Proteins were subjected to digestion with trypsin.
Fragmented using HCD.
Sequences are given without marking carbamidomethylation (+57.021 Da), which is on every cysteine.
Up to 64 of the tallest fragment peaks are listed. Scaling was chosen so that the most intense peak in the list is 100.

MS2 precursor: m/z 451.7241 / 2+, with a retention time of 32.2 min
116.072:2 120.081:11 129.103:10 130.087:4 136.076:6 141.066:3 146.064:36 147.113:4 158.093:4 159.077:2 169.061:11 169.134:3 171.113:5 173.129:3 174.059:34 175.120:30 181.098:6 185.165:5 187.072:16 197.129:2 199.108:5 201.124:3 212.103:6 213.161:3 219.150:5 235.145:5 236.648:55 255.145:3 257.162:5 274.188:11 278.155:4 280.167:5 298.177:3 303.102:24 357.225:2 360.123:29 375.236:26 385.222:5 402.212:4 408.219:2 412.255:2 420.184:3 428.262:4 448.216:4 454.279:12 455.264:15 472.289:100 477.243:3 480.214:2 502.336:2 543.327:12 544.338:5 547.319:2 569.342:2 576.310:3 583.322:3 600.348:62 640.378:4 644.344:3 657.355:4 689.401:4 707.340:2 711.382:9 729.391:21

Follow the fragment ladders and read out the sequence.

For the precursor at m/z 451.7241 in charge state 2+, the neutral mass is 901.434 Da.

y ions read from the C-terminal end; the starting point is water plus a proton (19.018):
y1 175.120: +156.102 = R
y2 274.188: +99.068 = V
y3 375.236: +101.048 = T
y4 472.289: +97.053 = P
y5 543.327: +71.038 = A
y6 600.348: +57.021 = G
y7 729.391: +129.043 = E
End of the y ladder to MH+: 173.05 = M with the terminal +42.01

We read the b series from the N-terminus, starting from a proton (1.007):
b1 174.059: +173.052 = M with the terminal +42.01
b2 303.102: +129.043 = E
b3 360.123: +57.021 = G

The peptide in the match is (ac)-MEGAPTVR, at 901.433 Da by calculation.

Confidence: 0.99
Explained peaks:
mz,ion
146.064,a1
158.093,y1-NH3
159.077,internal EG-CO
169.061,internal EG-H2O
171.113,internal PT-CO
173.129,internal TV-CO
174.059,b1
175.120,y1
181.098,internal PT-H2O
187.072,internal EG
199.108,internal PT
201.124,internal TV
236.648,y4^2
257.162,y2-NH3
274.188,y2
280.167,internal PTV-H2O
298.177,internal PTV
303.102,b2
357.225,y3-H2O
360.123,b3
375.236,y3
454.279,y4-H2O
455.264,y4-NH3
472.289,y4
543.327,y5
583.322,y6-NH3
600.348,y6
711.382,y7-H2O
729.391,y7